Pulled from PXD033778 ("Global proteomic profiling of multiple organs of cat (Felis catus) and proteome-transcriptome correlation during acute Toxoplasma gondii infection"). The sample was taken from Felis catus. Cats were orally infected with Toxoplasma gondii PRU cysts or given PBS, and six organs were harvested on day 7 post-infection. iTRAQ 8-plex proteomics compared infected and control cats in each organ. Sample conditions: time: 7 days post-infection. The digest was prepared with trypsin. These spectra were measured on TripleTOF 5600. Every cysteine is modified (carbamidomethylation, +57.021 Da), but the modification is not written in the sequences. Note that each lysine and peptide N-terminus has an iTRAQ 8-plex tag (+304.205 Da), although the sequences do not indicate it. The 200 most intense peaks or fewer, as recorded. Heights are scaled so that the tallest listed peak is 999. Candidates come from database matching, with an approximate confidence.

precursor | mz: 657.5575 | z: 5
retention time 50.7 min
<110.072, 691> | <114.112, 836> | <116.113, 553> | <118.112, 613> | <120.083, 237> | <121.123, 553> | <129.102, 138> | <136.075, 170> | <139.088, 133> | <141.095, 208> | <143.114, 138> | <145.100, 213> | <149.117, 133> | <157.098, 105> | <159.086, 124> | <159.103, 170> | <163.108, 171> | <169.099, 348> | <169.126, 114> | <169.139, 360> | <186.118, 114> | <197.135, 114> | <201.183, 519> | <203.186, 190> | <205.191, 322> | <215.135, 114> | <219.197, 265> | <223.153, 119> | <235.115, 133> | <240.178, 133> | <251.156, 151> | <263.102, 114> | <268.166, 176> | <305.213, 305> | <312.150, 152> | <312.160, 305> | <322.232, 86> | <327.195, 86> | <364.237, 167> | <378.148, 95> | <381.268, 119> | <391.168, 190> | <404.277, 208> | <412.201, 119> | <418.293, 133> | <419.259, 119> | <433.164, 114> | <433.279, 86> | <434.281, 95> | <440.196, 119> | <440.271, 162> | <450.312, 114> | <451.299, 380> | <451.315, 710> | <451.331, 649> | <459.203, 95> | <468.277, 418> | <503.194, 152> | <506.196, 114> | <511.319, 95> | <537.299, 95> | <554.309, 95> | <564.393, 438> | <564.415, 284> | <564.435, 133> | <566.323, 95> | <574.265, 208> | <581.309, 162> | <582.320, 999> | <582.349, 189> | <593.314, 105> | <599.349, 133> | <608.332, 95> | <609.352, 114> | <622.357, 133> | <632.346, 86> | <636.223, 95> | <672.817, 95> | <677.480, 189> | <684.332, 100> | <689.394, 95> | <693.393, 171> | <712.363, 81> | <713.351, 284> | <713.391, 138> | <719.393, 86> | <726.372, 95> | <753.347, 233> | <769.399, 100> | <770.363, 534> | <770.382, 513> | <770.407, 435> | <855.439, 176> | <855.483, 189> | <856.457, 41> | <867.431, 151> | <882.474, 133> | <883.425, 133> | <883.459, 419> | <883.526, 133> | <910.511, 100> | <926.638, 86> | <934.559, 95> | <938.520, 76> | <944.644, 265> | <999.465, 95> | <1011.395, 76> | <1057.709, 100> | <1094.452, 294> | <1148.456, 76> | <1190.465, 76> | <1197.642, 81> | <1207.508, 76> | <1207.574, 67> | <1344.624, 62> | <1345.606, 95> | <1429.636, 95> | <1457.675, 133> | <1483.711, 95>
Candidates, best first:
1) YNMGLPVDFDQYNDLHLPAVILK [90%]
PTMs: only the fixed ones
Chemical formula: C138[13C]14H235N35[15N]2O41S
Precursor mass error: -1.9 ppm
Intensity explained: 34%
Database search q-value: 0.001
Protein match: Rho GTPase activating protein 1 (ARHGAP1, A0ABI7XR39)
Neutral mass: 3282.751 Da
Order taken from the database: P6-H16, P18-V20
Identified fragments:
y1+	451.315
y2+	564.393
y3+	677.480
y6+	944.644
y7+	1057.709
b1+	468.277
b2+	582.320
b3+	713.351
b4+	770.382
b5+	883.459
y1-NH3+	434.281
b4-NH3+	753.347
a1+	440.271
GLP internal	268.166
immonium H	110.072
immonium Y	136.075
whole tag	305.213
tag reporter	114.112
tag reporter	116.113
tag reporter	118.112